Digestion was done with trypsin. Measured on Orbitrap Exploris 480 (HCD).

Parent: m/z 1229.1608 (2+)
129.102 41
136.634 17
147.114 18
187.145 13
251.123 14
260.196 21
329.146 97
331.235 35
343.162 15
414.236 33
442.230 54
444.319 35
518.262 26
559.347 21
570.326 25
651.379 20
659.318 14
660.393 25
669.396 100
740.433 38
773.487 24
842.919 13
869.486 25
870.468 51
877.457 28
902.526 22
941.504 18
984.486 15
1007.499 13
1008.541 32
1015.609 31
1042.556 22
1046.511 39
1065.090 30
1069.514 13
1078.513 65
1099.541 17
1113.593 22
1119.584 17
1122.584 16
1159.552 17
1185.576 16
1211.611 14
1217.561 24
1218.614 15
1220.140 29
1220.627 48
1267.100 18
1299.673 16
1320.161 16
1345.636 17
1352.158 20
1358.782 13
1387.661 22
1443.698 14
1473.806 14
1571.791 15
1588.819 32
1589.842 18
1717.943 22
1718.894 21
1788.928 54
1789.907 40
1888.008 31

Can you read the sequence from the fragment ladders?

Precursor m/z 1229.1608 at 2+ works out to 2456.307 Da neutral mass.

Take water plus a proton (19.018) as the start and read the y series from the C-terminus:
y1 147.114: +128.096 = K
y2 260.196: +113.082 = L/I
y3 331.235: +71.039 = A
y4 444.319: +113.084 = L/I
y5 559.347: +115.028 = D
y6 660.393: +101.046 = T
y7 773.487: +113.094 = L/I
y8 902.526: +129.039 = E
y9 1015.609: +113.083 = L/I
y? 1358.782: +343.173 = residues not identified by this step
y? 1473.806: +115.024 = D
y? 1588.819: +115.013 = D
Going from the last y ion to the whole peptide (MH+): 868.50 = residues not identified by this step

b fragments, read from the N-terminus, starting with one proton (1.007):
b? 329.146: +328.139 = residues not identified by this step
b? 442.230: +113.084 = L/I
b? 570.326: +128.096 = K
b? 669.396: +99.070 = V
b? 740.433: +71.037 = A
b? 869.486: +129.053 = E
b? 1099.541: +230.055 = a mass that would fit D + D

These singly charged ions give only part of the sequence: (328.139 Da)LKVAEDD(343.173 Da)LELTDLALK. Any L could be I.

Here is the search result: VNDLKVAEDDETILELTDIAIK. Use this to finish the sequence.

The gap of 328.139 is VND, calculated 328.138.
The gap of 343.173 is ETI, calculated 343.174.
Calculated mass 2456.290 Da; observed 2456.307 Da.

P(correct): 99%
Fragment matches: b6 (669.40) | b3 (329.15) | b4 (442.23) | y16 (1788.93) | prec-NH3++ (1220.63) | y1-H2O (129.10) | b7 (740.43) | y4 (444.32) | y3 (331.24) | a4 (414.24) | y18++ (1008.54) | y14 (1588.82) | y9 (1015.61) | y17 (1888.01) | y19++ (1065.09) | prec-H2O++ (1220.14) | b8 (869.49) | b5 (570.33) | y6 (660.39) | y7 (773.49) | y20-H2O++ (1113.59) | y8 (902.53) | y2 (260.20) | y5 (559.35) | b6-H2O (651.38) | y1 (147.11) | b10 (1099.54) | y20++ (1122.58) | y14-NH3 (1571.79) | int NDL (343.16) | b9 (984.49) | y13 (1473.81) | b18++ (1007.50) | y12 (1358.78) | b15++ (842.92)